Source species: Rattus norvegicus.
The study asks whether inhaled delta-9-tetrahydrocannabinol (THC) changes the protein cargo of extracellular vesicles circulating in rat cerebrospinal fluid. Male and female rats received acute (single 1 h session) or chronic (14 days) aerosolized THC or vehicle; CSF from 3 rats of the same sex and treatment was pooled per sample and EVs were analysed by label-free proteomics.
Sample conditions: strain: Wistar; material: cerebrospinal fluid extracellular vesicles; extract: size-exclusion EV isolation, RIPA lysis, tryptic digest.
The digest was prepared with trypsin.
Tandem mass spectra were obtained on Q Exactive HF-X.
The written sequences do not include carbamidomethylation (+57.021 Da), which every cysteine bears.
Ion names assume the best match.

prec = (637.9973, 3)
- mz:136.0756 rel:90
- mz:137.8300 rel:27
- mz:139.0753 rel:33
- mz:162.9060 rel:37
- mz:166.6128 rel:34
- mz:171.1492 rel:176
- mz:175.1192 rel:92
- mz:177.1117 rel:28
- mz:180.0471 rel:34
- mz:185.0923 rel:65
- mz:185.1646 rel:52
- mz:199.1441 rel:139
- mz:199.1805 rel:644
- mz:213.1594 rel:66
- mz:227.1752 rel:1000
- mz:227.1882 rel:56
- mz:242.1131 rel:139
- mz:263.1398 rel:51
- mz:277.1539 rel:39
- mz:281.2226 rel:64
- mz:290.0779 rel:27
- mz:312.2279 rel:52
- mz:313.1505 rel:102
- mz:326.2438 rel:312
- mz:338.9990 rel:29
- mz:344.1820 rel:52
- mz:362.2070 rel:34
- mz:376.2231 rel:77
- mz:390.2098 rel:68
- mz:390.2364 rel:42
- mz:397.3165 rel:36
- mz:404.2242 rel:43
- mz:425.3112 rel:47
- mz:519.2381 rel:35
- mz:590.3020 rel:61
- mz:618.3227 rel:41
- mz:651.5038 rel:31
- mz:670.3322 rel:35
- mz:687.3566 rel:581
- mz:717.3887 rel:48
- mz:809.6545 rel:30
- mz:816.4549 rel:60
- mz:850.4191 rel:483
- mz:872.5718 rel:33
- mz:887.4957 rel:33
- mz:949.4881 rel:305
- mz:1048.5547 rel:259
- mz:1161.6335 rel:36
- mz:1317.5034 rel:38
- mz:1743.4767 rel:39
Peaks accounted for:
m/z 242.1131: b3
m/z 313.1505: b4
m/z 175.1192: y1
m/z 390.2098: y4
m/z 185.0923: b2
m/z 816.4549: y8
m/z 717.3887: y7
m/z 618.3227: y6
m/z 887.4957: y9
Call: (+42.01)-AAGAAEAAEAAVAVVEVGSAR
Reliability: high, 90%
Elemental formula: C80H134N24O30
Calculated mass: 1910.9698 Da
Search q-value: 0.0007
Residues the ladder does not order: A1-A2, A5-V12, E16-V17, G18-A20